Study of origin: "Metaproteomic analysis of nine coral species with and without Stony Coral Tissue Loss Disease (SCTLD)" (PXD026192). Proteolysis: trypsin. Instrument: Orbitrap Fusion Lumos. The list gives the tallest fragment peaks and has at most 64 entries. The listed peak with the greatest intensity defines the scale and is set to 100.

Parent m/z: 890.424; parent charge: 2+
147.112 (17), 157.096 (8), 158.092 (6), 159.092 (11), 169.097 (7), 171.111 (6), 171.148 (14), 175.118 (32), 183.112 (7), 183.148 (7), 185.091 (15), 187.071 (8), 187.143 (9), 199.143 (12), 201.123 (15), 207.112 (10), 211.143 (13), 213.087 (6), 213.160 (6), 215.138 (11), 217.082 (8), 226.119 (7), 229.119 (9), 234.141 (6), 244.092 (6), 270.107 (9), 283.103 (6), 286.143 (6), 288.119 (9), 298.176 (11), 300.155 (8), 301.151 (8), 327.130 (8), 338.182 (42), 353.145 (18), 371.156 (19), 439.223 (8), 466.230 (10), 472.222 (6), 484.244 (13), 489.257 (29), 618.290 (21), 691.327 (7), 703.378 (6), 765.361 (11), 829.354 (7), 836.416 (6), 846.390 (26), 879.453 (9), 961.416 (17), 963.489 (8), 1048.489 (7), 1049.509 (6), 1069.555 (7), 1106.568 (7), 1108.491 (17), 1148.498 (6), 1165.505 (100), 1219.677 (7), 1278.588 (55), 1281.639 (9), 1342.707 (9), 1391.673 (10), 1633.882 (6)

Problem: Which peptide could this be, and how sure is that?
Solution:
1. ADTTLIGFDQNDWQR (secure)

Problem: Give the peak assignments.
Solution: 158.09 y1-NH3, 159.09 immonium W, 171.11 IG internal, 175.12 y1, 187.07 b2, 187.14 TL-CO internal, 215.14 TL internal, 217.08 DT internal, 244.09 DQ internal, 270.11 b3-H2O, 288.12 b3, 371.16 b4-H2O, 484.24 b5-H2O, 489.26 y3, 829.35 y6-NH3, 846.39 y6, 961.42 y7, 1108.49 y8, 1165.51 y9, 1278.59 y10, 1391.67 y11

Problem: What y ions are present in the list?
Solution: y1, y3, y6, y7, y8, y9, y10 and y11.

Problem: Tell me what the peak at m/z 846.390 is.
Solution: The peak at m/z 846.390 is y6: the last 6 residues (QNDWQR), charge 1+.